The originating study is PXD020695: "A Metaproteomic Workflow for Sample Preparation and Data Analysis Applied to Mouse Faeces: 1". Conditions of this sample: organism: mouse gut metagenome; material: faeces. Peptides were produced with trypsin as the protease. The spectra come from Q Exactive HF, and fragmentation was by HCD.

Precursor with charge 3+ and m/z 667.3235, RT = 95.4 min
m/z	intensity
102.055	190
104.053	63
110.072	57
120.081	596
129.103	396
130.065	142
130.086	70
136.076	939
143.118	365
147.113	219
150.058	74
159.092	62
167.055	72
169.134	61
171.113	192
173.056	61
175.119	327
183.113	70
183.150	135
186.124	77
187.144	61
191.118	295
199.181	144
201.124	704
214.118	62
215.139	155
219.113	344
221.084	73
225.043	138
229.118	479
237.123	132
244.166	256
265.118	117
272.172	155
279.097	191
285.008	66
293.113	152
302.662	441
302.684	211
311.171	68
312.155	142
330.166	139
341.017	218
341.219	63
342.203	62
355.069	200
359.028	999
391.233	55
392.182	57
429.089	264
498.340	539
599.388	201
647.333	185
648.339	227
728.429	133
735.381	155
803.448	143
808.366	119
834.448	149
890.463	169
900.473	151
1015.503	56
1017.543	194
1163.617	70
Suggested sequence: DLLSTYEYDGDETPIIR, 0.99
Monoisotopic mass: 1998.9422 Da; Error: +3.2 ppm; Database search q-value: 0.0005; Measured neutral mass: 1998.949 Da; Order not shown by the fragments: D1-L2, S4-Y8, G10-D11, P14-I16
Peak labels:
102.055	190	E immonium
104.053	63	?
110.072	57	?
120.081	596	?
129.103	396	?
130.065	142	?
130.086	70	?
136.076	939	Y immonium
143.118	365	?
147.113	219	?
150.058	74	?
159.092	62	?
167.055	72	?
169.134	61	?
171.113	192	?
173.056	61	?
175.119	327	y1
183.113	70	?
183.150	135	?
186.124	77	?
187.144	61	?
191.118	295	?
199.181	144	?
201.124	704	a2
214.118	62	?
215.139	155	?
219.113	344	?
221.084	73	?
225.043	138	?
229.118	479	b2
237.123	132	?
244.166	256	?
265.118	117	?
272.172	155	?
279.097	191	?
285.008	66	?
293.113	152	?
302.662	441	?
302.684	211	?
311.171	68	?
312.155	142	?
330.166	139	?
341.017	218	?
341.219	63	?
342.203	62	b3
355.069	200	?
359.028	999	?
391.233	55	?
392.182	57	?
429.089	264	?
498.340	539	y4
599.388	201	y5
647.333	185	?
648.339	227	?
728.429	133	y6
735.381	155	?
803.448	143	?
808.366	119	?
834.448	149	?
890.463	169	?
900.473	151	y8
1015.503	56	y9
1017.543	194	?
1163.617	70	?